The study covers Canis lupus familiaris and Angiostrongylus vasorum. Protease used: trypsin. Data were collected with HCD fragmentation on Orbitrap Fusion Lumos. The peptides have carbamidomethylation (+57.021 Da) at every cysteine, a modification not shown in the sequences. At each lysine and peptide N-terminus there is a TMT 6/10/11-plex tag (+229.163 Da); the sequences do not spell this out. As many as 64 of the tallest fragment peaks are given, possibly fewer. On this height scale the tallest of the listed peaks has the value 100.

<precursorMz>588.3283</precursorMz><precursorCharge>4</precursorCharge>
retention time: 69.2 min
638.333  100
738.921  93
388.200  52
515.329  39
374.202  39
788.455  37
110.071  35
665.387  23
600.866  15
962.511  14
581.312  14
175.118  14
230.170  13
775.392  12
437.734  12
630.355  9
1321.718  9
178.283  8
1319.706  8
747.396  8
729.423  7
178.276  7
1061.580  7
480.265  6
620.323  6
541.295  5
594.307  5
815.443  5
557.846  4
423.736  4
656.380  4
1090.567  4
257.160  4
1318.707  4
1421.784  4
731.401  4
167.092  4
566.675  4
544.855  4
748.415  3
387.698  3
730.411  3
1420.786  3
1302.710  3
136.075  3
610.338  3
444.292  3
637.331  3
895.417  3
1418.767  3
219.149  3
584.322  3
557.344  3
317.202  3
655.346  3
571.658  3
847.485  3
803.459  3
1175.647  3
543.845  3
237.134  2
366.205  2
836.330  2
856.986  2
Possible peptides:
1. SYTGHVFENKVDAGIVR, confident
PTMs: only the fixed ones | Calculated monoisotopic mass: 2349.2847 Da | Mass error: -0.2 ppm | Share of listed intensity explained: 76% | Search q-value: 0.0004 | From protein: hydroxyisourate hydrolase (LOC489647, A0A8C0MZB2) | Location: 362-378 | Precursor neutral mass: 2349.284 Da | Order not shown by the fragments: I15-V16
Fragment annotation: [(110.071, "immonium H"), (136.075, "immonium Y"), (175.118, "y1"), (230.170, "tag ion"), (237.134, "int(HV)"), (257.160, "y2-17"), (317.202, "b1"), (388.200, "b5^2+"), (437.734, "b6^2+"), (444.292, "y4"), (480.265, "b2"), (515.329, "y5"), (541.295, "b10^3+"), (543.845, "y8^2+"), (571.658, "y13^3+"), (581.312, "b3"), (600.866, "y9^2+"), (610.338, "a4"), (620.323, "b4-18"), (630.355, "y6"), (638.333, "b4"), (655.346, "b14^3+"), (656.380, "y10-18^2+"), (665.387, "y10^2+"), (729.423, "y7"), (730.411, "y11-17^2+"), (738.921, "y11^2+"), (747.396, "a5"), (748.415, "int(FENK)"), (775.392, "b5"), (788.455, "y12^2+"), (856.986, "y13^2+"), (1175.647, "parent^2+")]